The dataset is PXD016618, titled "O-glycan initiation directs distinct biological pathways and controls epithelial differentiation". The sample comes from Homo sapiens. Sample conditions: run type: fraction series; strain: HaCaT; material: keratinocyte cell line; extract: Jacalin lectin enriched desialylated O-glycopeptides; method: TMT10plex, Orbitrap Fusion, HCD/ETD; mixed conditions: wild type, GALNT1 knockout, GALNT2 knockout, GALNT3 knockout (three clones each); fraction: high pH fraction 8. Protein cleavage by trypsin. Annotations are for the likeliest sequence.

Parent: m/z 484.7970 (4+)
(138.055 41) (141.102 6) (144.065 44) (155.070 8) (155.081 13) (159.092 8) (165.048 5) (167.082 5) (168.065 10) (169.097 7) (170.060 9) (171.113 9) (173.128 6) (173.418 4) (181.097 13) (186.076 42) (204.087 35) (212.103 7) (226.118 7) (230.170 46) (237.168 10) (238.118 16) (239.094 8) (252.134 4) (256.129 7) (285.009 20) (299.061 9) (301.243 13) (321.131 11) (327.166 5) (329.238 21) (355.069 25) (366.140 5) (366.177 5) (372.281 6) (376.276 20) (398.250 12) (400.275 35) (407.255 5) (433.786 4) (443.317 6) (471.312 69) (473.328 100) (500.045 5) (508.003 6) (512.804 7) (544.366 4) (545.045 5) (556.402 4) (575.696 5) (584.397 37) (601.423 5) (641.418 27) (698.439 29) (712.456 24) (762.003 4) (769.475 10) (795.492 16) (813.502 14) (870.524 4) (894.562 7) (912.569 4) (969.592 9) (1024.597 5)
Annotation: {"376.276": "y1", "473.328": "y2", "237.168": "y2^2", "544.366": "y3", "641.418": "y4", "698.439": "y5", "769.475": "y6", "870.524": "y7", "1024.597": "y9", "512.804": "y9^2", "329.238": "b1", "400.275": "b2", "471.312": "b3", "584.397": "b4", "712.456": "b5", "813.502": "b6", "912.569": "b7", "969.592": "b8", "795.492": "b6-H2O", "894.562": "b7-H2O", "301.243": "a1", "372.281": "a2", "443.317": "a3", "556.402": "a4", "141.102": "int PA-CO", "155.081": "int GP", "169.097": "int PA", "226.118": "int AGP", "238.118": "int GPT-H2O", "256.129": "int GPT", "327.166": "int GPTA", "230.170": "intact tag"}
Putative IDs: {"[+229.1629]-VAALQTVGPTAGPAPK[+229.1629]": "99%"}
Elemental formula: C82[13C]8H152N20[15N]2O24
Share of listed intensity explained: 61%
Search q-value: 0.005
Taxon: Homo sapiens
Observed mass: 1935.159 Da
Order not fixed by the main ion series: none